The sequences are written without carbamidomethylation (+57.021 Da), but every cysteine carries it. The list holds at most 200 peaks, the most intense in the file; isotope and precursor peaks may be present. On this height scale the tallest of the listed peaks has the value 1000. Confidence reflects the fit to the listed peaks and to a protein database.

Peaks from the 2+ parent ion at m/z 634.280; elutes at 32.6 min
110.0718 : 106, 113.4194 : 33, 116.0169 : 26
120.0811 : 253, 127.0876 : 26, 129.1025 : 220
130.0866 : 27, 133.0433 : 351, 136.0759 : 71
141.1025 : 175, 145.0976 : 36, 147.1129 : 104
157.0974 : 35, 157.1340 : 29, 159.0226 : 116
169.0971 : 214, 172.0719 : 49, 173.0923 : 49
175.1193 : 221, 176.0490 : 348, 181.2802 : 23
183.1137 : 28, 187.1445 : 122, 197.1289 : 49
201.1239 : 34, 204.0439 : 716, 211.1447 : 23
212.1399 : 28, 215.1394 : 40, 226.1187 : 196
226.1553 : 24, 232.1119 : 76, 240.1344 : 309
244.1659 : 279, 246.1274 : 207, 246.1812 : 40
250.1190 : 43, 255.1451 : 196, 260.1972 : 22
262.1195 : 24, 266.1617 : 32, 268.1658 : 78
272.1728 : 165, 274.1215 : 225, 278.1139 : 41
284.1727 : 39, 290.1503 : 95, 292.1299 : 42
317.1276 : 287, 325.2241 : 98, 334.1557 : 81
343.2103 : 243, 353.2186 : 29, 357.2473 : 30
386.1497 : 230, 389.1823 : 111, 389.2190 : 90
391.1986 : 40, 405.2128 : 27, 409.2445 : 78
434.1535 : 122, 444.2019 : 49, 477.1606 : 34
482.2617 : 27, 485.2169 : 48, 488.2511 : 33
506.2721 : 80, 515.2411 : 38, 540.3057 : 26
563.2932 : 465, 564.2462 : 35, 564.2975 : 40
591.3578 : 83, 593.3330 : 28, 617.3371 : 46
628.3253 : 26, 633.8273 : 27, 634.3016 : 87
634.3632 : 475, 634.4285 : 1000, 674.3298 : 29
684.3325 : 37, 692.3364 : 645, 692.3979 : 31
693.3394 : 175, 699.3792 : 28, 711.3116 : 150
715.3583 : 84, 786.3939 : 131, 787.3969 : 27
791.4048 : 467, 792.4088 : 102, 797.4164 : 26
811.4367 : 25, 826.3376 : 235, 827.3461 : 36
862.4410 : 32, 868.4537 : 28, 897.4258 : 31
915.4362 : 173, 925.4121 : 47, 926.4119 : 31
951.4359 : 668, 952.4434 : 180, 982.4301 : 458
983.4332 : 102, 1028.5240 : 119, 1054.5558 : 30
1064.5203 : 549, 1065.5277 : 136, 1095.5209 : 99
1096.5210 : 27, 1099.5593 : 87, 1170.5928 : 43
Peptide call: [Carbamyl]-CLCVEGYAPR (very likely, 90%)
Modifications: carbamylation on the N-terminus; Elemental formula: C52H82N16O17S2; Theoretical neutral mass: 1266.5485 Da; Intensity explained: 48%; Cleavages seen: 9 of 9; From protein: Prolow-density lipoprotein receptor-related protein 1 (Lrp1, Q91ZX7); Residues: 3006-3015; Protein's organism: Mus musculus; Neutral mass: 1266.545 Da; Order not fixed by the main ion series: none
Peak identities: 133.0433 -> imm. C(cam) | 136.0759 -> imm. Y | 141.1025 -> int(AP-CO) | 169.0971 -> int(AP) | 175.1193 -> y1 | 176.0490 -> a1 | 204.0439 -> b1 | 246.1274 -> int(LC-CO) | 255.1451 -> y2-NH3 | 272.1728 -> y2 | 274.1215 -> int(LC) | 292.1299 -> int(GYA) | 317.1276 -> b2 | 343.2103 -> y3 | 389.1823 -> int(GYAP) | 477.1606 -> b3 | 506.2721 -> y4 | 563.2932 -> y5 | 564.2975 -> y5 13C | 674.3298 -> y6-H2O | 692.3364 -> y6 | 693.3394 -> y6 13C | 791.4048 -> y7 | 792.4088 -> y7 13C | 951.4359 -> y8 | 952.4434 -> y8 13C | 1064.5203 -> y9 | 1065.5277 -> y9 13C

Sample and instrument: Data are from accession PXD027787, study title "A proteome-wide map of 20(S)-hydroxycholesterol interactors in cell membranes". Species of origin: Mus musculus. Protein digestion was performed with trypsin. Fragmentation type: HCD.